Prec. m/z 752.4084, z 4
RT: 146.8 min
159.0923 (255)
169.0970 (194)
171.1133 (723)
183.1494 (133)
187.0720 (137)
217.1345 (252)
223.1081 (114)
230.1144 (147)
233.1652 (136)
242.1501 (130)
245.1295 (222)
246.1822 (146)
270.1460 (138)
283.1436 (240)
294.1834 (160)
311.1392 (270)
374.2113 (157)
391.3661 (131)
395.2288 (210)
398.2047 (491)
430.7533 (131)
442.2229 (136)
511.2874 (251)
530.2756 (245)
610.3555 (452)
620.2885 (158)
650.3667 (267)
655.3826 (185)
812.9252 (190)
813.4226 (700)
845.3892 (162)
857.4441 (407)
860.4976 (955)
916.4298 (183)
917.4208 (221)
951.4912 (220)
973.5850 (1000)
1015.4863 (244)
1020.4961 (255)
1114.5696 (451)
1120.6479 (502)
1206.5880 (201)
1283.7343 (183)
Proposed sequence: EGPRPLPLLFYVPATQIVVAEGEHM(ox)VK (0.98)
Calculated monoisotopic mass: 3005.6049 Da
Explained intensity: 68%
Cleavages seen: 14 of 26
Order taken from the database: E1-G2, P3-L6, P13-I17, E21-E23, H24-M25, V26-K27
Explained peaks: 169.0970 -> PA internal | 171.1133 -> VA internal | 187.0720 -> b2 | 230.1144 -> TQ internal | 242.1501 -> QI internal | 246.1822 -> y2 | 270.1460 -> PAT internal | 283.1436 -> FY-CO internal | 311.1392 -> FY internal | 374.2113 -> b7²⁺ | 398.2047 -> PATQ internal | 430.7533 -> b8²⁺ | 511.2874 -> PATQI internal | 530.2756 -> y4 | 610.3555 -> PATQIV internal | 650.3667 -> b6 | 812.9252 -> y15²⁺ | 845.3892 -> y7 | 860.4976 -> b8 | 916.4298 -> y8 | 951.4912 -> y9-CH4SO | 973.5850 -> b9 | 1015.4863 -> y9 | 1114.5696 -> y10 | 1120.6479 -> b10 | 1283.7343 -> b11

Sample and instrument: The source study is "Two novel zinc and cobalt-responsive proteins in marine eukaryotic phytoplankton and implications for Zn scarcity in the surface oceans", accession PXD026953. Experimental condition: organism: Thalassiosira pseudonana; strain: CCMP1335; material: whole cells; treatment: cobalt added (no zinc); time: log phase; medium: EDTA-buffered trace metal seawater medium. Peptides were produced with trypsin as the protease. What were the spectra measured on? Q Exactive.